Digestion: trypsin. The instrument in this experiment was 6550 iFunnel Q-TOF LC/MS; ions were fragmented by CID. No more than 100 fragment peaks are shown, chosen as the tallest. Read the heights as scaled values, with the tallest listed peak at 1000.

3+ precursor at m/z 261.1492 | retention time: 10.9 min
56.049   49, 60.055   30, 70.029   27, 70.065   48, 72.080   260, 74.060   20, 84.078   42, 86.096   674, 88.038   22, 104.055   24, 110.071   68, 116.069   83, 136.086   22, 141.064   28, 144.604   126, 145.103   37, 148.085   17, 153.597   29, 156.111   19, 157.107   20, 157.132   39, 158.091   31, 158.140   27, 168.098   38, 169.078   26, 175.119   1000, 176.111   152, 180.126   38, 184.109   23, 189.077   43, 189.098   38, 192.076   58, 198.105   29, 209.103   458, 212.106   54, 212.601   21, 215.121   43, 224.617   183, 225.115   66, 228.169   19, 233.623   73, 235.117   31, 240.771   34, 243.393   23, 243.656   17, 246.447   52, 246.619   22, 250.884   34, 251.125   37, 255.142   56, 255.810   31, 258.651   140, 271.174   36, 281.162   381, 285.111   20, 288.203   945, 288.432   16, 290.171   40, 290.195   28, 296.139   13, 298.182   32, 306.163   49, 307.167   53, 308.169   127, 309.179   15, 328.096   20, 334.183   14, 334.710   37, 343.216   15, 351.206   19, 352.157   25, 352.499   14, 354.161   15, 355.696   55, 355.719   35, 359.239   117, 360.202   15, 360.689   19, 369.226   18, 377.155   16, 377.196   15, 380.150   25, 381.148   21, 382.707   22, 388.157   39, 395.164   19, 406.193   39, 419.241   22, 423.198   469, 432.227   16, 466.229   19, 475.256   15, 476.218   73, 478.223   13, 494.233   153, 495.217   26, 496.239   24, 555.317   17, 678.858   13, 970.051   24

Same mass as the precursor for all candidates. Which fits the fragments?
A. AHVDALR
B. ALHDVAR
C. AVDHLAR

Chosen: A (AHVDALR). How many b and y ions does each candidate match? 11 for A, 2 for B and 7 for C.

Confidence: high, 99%
Ion assignments:
y1 175.119
y2 288.203
y2++ 144.604
y3 359.239
y3++ 180.126
y6++ 355.696
b2 209.103
b3 308.169
b4 423.198
b4++ 212.106
b5 494.233
y1-H2O 157.107
y1-NH3 158.091
y2-NH3 271.174
y5-H2O 555.317
b5-H2O 476.218
precursor-H2O+++ 255.142
V immonium 72.080
L/I immonium 86.096
D immonium 88.038
H immonium 110.071